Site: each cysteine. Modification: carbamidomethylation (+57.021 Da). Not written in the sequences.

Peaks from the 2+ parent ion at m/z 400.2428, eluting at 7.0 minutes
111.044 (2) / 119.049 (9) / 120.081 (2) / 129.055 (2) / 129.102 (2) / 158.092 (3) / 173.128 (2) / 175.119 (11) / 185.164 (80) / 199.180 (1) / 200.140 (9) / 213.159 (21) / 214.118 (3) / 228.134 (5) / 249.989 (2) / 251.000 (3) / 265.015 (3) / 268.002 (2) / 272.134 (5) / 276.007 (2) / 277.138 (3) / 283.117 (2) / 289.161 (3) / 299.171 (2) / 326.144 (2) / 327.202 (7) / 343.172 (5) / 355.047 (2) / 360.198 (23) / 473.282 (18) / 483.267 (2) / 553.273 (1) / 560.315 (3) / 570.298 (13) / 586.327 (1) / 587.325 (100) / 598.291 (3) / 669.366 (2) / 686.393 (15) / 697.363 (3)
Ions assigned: 175.12 (y1 +R) | 289.16 (y2 +N) | 360.20 (y3 +A) | 473.28 (y4 +I) | 587.33 (y5 +N) | 686.39 (y6 +V) | 213.16 (b2 +LV) | 327.20 (b3 +N) | 158.09 (y1-NH3) | 272.13 (y2-NH3) | 343.17 (y3-NH3) | 570.30 (y5-NH3) | 669.37 (y6-NH3) | 185.16 (a2) | 200.14 (internal NI-CO) | 214.12 (internal VN) | 228.13 (internal NI) | 299.17 (internal NIA)
Peptide candidates:
#1 LVNIANR: 99%
Formula: C34H62N12O10
Mass error: -0.2 ppm
Share of listed intensity explained: 86%
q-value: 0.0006
Protein: Large ribosomal subunit protein eL14 (rpl14, Q54Z09)
Stretches of unproven order: none

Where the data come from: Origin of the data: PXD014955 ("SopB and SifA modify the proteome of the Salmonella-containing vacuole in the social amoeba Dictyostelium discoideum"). Organisms in this study: Dictyostelium discoideum and Salmonella enterica subsp. enterica serovar Typhimurium str. 14028S. Experimental condition: fraction: gel slice 1. The digesting enzyme was trypsin. The fragmentation method was HCD, and the measurements were made on Q Exactive.